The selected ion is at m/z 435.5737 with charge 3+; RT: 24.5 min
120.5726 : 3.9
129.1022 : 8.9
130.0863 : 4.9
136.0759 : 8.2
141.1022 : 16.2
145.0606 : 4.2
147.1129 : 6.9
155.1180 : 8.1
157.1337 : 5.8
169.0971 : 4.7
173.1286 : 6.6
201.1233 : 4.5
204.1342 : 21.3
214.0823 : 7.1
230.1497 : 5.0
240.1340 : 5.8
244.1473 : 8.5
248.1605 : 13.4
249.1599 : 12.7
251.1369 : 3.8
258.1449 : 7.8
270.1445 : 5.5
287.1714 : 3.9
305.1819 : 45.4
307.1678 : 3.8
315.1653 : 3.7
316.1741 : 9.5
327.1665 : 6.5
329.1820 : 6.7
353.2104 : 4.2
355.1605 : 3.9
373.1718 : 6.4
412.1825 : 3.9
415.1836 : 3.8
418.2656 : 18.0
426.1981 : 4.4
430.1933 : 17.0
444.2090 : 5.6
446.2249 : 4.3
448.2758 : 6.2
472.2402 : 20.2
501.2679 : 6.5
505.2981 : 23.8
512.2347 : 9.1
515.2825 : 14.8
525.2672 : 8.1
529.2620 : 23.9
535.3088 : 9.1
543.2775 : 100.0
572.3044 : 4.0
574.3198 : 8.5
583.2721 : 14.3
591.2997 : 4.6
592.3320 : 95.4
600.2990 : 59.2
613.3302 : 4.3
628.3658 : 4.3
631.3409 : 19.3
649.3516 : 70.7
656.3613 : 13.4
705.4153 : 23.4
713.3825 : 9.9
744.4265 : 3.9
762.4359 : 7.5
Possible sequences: {"KEDVAIGSSITK(+57.02)": 0.30, "something else": 0.70}
Precursor neutral mass: 1303.699 Da
Identified fragments:
- 120.5726: b2-H2O++
- 145.0606: internal GS
- 201.1233: y3-NH3++
- 204.1342: y1+
- 230.1497: a2+
- 240.1340: b2-H2O+
- 244.1473: y4-H2O++
- 258.1449: b2+
- 287.1714: y2-H2O+
- 305.1819: y2+
- 316.1741: y6-H2O++
- 329.1820: internal AIGS
- 355.1605: b3-H2O+
- 373.1718: b3+
- 415.1836: internal EDVA
- 418.2656: y3+
- 472.2402: b4+
- 505.2981: y4+
- 515.2825: y10-H2O++
- 525.2672: b5-H2O+
- 543.2775: b5+
- 574.3198: y5-H2O+
- 592.3320: y5+
- 628.3658: a6+
- 631.3409: y6-H2O+
- 649.3516: y6+
- 656.3613: b6+
- 713.3825: b7+
- 744.4265: y7-H2O+
- 762.4359: y7+

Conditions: The sample analysed here came from Caenorhabditis elegans. The enzyme used for digestion was trypsin. Measurements were performed with Orbitrap Ascend as the instrument.